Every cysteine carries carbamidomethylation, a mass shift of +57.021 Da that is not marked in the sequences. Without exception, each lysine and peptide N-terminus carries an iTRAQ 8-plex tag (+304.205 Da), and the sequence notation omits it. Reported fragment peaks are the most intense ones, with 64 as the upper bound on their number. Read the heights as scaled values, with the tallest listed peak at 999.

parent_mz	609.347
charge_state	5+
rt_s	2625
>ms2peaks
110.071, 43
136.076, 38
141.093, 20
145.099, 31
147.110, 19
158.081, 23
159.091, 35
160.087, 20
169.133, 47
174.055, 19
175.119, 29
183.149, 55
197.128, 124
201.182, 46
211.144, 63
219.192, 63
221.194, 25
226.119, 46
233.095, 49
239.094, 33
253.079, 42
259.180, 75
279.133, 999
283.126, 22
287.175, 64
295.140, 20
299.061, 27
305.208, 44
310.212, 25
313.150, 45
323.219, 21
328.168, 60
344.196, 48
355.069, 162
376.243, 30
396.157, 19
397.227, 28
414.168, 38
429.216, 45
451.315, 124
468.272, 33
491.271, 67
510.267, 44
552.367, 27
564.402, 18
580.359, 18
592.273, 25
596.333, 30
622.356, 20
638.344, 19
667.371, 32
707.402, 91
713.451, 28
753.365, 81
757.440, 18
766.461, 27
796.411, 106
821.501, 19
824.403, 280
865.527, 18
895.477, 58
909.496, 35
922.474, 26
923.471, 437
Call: YAGAEIPQSPIVVPVQSHVDVTK
Estimated confidence: 90%
Elemental formula: C124[13C]14H224N34[15N]2O40 | Intensity explained: 14% | Bonds covered: 10 of 22 | From protein: Putative filamin-A isoform X3 (C7M84_021887, A0A423U897) | Precursor neutral mass: 3041.699 Da
Explained peaks:
  110.07 Imm-H
  136.08 Imm-Y
  451.32 y1
  468.27 b1
  552.37 y2
  596.33 b3
  667.37 b4
  707.40 y10^2
  766.46 y4
  796.41 b5
  865.53 y5
  909.50 b6

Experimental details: Source organism: Penaeus vannamei. Conditions of this sample: material: hepatopancreas; treatment: white spot syndrome virus infection; time: 12 h post infection. For digestion, trypsin was used. MS used: Q Exactive HF.